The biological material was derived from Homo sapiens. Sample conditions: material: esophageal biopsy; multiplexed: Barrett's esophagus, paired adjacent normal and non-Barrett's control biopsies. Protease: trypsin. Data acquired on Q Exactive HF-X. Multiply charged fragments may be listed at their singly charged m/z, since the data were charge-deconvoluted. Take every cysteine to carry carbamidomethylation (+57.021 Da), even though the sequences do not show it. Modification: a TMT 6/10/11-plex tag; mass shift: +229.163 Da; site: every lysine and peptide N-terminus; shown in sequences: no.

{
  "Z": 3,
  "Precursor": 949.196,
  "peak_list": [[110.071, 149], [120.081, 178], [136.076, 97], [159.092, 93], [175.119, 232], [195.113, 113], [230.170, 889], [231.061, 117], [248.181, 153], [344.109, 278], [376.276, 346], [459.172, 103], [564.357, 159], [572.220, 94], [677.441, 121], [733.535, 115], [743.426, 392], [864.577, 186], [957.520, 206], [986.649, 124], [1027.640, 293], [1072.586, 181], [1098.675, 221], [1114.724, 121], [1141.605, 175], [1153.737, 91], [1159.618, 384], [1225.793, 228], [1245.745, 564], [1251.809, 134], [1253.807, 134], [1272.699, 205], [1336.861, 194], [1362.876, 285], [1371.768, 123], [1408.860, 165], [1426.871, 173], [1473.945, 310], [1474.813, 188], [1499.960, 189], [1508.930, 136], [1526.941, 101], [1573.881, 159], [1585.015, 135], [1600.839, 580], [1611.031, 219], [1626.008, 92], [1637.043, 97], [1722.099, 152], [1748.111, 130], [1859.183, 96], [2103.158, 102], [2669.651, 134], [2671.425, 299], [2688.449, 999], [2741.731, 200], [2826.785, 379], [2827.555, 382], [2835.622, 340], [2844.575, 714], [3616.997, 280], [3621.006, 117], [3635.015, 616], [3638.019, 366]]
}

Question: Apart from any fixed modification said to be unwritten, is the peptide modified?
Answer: No reportable modification.

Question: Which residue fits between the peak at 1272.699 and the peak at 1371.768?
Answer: The difference is 99.069, which corresponds to valine (V), residue mass 99.068.

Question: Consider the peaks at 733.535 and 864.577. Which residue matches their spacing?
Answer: The gap is 131.042, which matches methionine (M), residue mass 131.040.

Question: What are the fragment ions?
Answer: 230.170 is intact tag, 1600.839 is b12, 1245.745 is y6, 743.426 is b4, 1159.618 is b8, 376.276 is y1, 1027.640 is y4, 1098.675 is y5, 1272.699 is b9, 1474.813 is y8, 864.577 is y3, 1072.586 is b7, 120.081 is immonium F, 1141.605 is b8-H2O, 1573.881 is y9, 1371.768 is b10, 733.535 is y2, 2103.158 is y14, 136.076 is immonium Y

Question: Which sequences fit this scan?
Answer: RLEDLSESIVNDFAYMKK, probability 0.99